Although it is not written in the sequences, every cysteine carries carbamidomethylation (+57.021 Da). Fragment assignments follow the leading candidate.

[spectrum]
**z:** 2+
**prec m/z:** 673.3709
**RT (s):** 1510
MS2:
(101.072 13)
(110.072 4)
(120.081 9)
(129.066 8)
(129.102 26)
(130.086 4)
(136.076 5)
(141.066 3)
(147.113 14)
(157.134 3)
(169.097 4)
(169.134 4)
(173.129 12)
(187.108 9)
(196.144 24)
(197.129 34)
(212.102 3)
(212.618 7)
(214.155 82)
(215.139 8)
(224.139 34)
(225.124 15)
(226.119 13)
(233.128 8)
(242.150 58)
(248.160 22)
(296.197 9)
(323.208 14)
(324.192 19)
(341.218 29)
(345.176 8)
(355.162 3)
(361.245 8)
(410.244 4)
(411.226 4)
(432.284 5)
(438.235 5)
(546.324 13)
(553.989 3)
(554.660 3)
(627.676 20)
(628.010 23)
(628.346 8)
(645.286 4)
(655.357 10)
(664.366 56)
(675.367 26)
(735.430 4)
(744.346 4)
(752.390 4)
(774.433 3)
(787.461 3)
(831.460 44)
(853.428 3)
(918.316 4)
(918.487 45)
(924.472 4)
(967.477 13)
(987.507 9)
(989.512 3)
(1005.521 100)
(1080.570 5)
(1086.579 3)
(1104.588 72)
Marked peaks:
101.072  a1
129.102  y1-H2O
130.086  y1-NH3
147.113  y1
169.097  internal VS-H2O
187.108  internal VS
197.129  internal LT-H2O
214.155  a2
215.139  internal LT
224.139  b2-H2O
225.124  b2-NH3
242.150  b2
248.160  y2
323.208  b3-H2O
324.192  b3-NH3
341.218  b3
361.245  y3
410.244  b4-H2O
411.226  b4-NH3
432.284  y4
546.324  y5
664.366  precursor-H2O++
675.367  y6
774.433  y7
831.460  y8
918.487  y9
967.477  b10-H2O
987.507  y10-H2O
1005.521  y10
1080.570  b11-H2O
1086.579  y11-H2O
1104.588  y11
ID: QLVSSGVENALTK (99%)
Chemical formula: C57H100N16O21
Error: +1.7 ppm
Matched intensity: 78%
Source protein: Perilipin-2 (PLIN2, Q99541)
Organism: Homo sapiens
Precursor neutral mass: 1344.727 Da

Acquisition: This sample is of Homo sapiens origin. Conditions of this sample: material: breast milk. Fragmentation technique: HCD.